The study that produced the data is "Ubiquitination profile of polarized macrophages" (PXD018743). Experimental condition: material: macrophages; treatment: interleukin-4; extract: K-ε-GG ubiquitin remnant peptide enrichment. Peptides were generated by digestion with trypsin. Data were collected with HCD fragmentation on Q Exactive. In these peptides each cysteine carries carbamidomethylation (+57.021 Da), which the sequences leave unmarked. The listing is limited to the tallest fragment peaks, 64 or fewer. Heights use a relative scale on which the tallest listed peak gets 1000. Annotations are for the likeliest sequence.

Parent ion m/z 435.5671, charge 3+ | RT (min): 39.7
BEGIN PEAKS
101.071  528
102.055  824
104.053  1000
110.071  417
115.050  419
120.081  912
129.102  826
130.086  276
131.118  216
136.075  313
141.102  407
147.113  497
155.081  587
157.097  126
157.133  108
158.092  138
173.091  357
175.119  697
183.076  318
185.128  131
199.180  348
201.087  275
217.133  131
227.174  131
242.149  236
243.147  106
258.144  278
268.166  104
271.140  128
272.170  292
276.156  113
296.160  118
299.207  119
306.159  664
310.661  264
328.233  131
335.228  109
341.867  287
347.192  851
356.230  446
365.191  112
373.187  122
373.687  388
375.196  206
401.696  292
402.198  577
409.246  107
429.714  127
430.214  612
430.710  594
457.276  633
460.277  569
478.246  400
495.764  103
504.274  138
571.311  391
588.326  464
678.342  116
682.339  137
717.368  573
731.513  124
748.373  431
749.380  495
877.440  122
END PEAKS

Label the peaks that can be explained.
imm(Q) (101.07), imm(E) (102.06), imm(M) (104.05), y1-H2O (129.10), y1-NH3 (130.09), y1 (147.11), y2-H2O (258.14), y2 (276.16), a2 (328.23), y3 (347.19), b2 (356.23), b3 (457.28), y4 (460.28), y5-NH3 (571.31), b4 (588.33), b5 (717.37)

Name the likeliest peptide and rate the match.
K(gg)LTMEQIAEK
Assignment confidence: almost certain, 99%